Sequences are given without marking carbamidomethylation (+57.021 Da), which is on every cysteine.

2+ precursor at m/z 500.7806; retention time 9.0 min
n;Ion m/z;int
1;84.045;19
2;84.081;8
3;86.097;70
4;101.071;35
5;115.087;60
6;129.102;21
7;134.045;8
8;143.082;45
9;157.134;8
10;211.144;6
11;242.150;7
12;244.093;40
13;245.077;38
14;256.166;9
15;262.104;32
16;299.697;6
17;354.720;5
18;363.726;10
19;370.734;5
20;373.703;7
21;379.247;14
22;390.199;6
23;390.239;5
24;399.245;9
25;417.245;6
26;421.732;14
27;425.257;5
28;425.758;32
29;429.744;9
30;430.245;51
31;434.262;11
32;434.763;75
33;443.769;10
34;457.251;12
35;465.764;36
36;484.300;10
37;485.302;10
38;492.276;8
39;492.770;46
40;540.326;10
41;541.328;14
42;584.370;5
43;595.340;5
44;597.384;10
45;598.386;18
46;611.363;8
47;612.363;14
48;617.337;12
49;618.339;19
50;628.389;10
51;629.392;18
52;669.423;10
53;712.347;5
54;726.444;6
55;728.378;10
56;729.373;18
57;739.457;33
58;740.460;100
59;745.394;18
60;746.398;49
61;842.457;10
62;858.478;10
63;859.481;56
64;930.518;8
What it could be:
#1 AALQRAKQD | probable, 90%
Mods: none
Formula: C41H73N15O14
Precursor mass error: +0.5 ppm
Backbone bonds with an ion: 7 of 8
Observed mass: 999.547 Da
Peak identities: 84.05 is Imm-Q-17 | 84.08 is Imm-K-17 | 86.10 is Imm-L/I | 101.07 is Imm-Q | 115.09 is a2 | 134.05 is y1 | 143.08 is b2 | 244.09 is y2-18 | 245.08 is y2-17 | 256.17 is b3 | 262.10 is y2 | 390.20 is y3 | 425.26 is b8-18^2+ | 429.74 is y7^2+ | 434.26 is b8^2+ | 484.30 is QRAK internal | 540.33 is b5 | 611.36 is b6 | 617.34 is y5 | 739.46 is b7 | 745.39 is y6 | 858.48 is y7

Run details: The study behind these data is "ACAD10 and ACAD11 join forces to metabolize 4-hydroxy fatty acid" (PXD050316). The biological source of the sample is Homo sapiens. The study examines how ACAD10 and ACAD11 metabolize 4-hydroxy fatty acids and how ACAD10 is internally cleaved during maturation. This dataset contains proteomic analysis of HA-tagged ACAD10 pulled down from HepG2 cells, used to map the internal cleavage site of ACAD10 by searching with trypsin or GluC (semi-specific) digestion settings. The peptides result from digestion with Glu-C. Fragmentation was carried out by HCD, with Orbitrap Fusion Lumos as the instrument.